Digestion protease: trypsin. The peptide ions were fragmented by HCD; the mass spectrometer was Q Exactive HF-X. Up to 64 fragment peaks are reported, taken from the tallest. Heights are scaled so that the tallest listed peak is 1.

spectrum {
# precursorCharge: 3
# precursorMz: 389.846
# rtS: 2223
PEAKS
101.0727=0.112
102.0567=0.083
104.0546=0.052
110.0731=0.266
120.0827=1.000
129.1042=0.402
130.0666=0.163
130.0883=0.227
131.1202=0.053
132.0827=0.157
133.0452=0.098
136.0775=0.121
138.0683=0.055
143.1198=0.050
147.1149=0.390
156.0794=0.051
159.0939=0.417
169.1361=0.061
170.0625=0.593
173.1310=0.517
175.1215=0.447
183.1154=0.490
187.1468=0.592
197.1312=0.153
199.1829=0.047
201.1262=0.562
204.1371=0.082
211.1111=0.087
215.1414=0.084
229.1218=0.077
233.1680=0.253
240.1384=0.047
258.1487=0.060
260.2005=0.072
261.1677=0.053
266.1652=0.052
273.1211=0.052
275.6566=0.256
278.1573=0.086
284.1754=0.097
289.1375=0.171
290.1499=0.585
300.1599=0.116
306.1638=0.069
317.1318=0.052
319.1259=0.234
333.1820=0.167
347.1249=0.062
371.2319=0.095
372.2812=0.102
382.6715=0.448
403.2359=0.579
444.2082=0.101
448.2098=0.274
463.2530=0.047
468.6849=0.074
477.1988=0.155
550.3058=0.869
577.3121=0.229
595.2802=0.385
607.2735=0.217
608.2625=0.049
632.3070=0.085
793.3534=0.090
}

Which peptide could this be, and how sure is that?
TIC(+57.02)WYC(+57.02)HK
Confidence: high
Could also be: none found

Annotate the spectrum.
110.0731  H immonium
129.1042  y1-H2O
130.0883  y1-NH3
133.0452  C(cam) immonium
136.0775  Y immonium
147.1149  y1
159.0939  W immonium
187.1468  a2
197.1312  b2-H2O
215.1414  b2
266.1652  y2-H2O
284.1754  y2
444.2082  y3
468.6849  y6-NH3 2+
477.1988  y6 2+
607.2735  y4
793.3534  y5